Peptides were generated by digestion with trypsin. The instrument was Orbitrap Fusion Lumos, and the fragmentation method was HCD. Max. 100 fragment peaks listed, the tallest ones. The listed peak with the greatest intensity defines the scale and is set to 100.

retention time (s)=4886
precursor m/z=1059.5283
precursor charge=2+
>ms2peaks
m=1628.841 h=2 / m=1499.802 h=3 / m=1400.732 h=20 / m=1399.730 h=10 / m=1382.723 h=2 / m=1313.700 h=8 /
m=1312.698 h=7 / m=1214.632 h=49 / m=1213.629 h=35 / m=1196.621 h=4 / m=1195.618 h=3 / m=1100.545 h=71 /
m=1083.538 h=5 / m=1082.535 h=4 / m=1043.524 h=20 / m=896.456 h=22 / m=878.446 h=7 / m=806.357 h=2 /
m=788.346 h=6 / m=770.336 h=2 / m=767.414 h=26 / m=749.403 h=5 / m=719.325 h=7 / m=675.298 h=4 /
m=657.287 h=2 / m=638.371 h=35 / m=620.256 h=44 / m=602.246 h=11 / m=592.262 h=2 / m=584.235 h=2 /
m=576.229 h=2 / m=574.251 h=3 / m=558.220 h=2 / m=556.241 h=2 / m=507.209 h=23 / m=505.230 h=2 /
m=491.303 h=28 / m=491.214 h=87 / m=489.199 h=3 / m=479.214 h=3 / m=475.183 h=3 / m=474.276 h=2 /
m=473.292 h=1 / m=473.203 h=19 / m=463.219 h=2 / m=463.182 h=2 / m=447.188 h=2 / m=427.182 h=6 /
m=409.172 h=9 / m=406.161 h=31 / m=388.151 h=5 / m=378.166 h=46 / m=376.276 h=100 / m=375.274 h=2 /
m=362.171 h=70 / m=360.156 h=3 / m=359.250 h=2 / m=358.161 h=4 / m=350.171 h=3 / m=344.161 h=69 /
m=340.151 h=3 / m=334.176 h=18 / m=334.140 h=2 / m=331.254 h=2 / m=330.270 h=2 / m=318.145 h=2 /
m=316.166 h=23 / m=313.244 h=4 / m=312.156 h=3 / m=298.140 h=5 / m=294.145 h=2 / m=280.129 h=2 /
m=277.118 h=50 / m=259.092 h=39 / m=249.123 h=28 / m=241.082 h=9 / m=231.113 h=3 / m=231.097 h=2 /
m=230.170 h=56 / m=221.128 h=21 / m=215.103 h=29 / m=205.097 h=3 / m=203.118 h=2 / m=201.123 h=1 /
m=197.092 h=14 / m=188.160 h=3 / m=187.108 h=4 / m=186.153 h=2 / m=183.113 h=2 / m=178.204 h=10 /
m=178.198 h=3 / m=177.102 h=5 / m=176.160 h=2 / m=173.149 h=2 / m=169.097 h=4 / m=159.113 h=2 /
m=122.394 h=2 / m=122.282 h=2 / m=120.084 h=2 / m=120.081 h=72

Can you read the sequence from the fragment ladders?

With m/z 1059.5283 and charge 2+, the precursor has a neutral mass of 2117.042 Da.

y series, C-terminal end first, starting from the mass of water plus a proton (19.018):
y1 376.276: +357.258 = K(+229.16)
y2 491.303: +115.027 = D
y3 638.371: +147.068 = F
y4 767.414: +129.043 = E
y5 896.456: +129.042 = E
y6 1043.524: +147.068 = F
y7 1100.545: +57.021 = G
y8 1213.629: +113.084 = L/I
y9 1312.698: +99.069 = V
y10 1399.730: +87.032 = S
Remaining mass between the last y ion and MH+: 718.32 = a stretch of undetermined residues

b series, N-terminal residue first, counted from a proton (1.007):
b2 215.103: +214.096 = a gap (could be D + V, in either order)
b3 362.171: +147.068 = F
b4 491.214: +129.043 = E
b5 620.256: +129.042 = E
b6 719.325: +99.069 = V
b7 806.357: +87.032 = S

Combined: <gap 214.096>FEEVSVLGFEEFDK(tmt). These steps give only the mass of each gap. Leu and Ile weigh the same, so both are written L.

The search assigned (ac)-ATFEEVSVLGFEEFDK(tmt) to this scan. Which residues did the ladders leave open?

(ac)-AT weighs 214.095, for the gap of 214.096.
The peptide's calculated mass is 2117.041 Da.

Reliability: firm
Fragment ions: Imm-F (120.081); int GF-CO (177.102); a2 (187.108); b2-H2O (197.092); int GF (205.097); b2 (215.103); int TF-CO (221.128); whole tag (230.170); int EE-CO (231.097); int TF-H2O (231.113); int EE-H2O (241.082); int TF (249.123); int EE (259.092); int FE (277.118); int GFE (334.140); a3 (334.176); int EEV-H2O (340.151); b3-H2O (344.161); int EEV (358.161); y1-NH3 (359.250); int TFE-H2O (360.156); b3 (362.171); y1 (376.276); int TFE (378.166); int FEE-H2O (388.151); int FEE (406.161); int GFEE (463.182); a4 (463.219); b4-H2O (473.203); y2-H2O (473.292); y2-NH3 (474.276); b4 (491.214); y2 (491.303); int FEEV (505.230); int TFEE (507.209); a5 (592.262); b5-H2O (602.246); b5 (620.256); y3 (638.371); b6 (719.325); y4-H2O (749.403); y4 (767.414); b7-H2O (788.346); b7 (806.357); y5-H2O (878.446); y5 (896.456); y6 (1043.524); y7-H2O (1082.535); y7 (1100.545); y8-H2O (1195.618); y8-H2O 13C (1196.621); y8 (1213.629); y8 13C (1214.632); y9 (1312.698); y9 13C (1313.700); y10 (1399.730)